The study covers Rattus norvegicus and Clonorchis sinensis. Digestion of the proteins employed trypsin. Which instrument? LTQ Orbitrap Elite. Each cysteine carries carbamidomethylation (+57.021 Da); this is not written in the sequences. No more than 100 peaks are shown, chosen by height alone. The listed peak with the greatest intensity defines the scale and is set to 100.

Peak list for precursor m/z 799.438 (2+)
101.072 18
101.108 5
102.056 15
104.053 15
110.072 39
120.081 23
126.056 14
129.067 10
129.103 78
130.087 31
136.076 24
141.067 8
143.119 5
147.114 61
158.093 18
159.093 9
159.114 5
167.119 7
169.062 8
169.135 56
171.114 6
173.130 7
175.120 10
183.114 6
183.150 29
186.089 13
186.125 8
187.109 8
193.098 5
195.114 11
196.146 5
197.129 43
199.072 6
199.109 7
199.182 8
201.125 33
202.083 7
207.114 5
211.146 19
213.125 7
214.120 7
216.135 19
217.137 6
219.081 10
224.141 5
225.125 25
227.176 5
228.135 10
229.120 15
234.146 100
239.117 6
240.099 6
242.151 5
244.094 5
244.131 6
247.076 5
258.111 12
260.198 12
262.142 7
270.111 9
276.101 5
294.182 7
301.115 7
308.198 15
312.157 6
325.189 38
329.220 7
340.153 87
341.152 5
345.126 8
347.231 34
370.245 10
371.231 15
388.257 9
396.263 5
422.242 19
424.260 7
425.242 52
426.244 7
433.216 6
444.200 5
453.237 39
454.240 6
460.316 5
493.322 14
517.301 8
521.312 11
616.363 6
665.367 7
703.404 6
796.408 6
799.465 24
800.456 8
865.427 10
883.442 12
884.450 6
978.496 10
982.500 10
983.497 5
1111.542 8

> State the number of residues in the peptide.
15 residues long.

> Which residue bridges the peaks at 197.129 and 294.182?
Spacing 97.053 -> proline (P), residue mass 97.053.

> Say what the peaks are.
101.07 [immonium Q], 101.11 [immonium K], 102.06 [immonium E], 104.05 [immonium M], 129.10 [y1-H2O], 130.09 [y1-NH3], 147.11 [y1], 169.14 [a2], 197.13 [b2], 244.13 [internal VSG], 260.20 [y2], 276.10 [internal SGM], 294.18 [b3], 308.20 [internal PPL], 325.19 [internal PLN], 370.25 [y3-H2O], 371.23 [y3-NH3], 388.26 [y3], 422.24 [internal PPLN], 424.26 [internal PLNV], 517.30 [y4], 521.31 [b5], 616.36 [y5], 703.40 [y6], 978.50 [y9], 982.50 [b10], 983.50 [b10+i]

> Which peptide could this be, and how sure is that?
VPPLNVSGMSVEQLK (confidence 99%)

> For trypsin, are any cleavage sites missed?
No, none.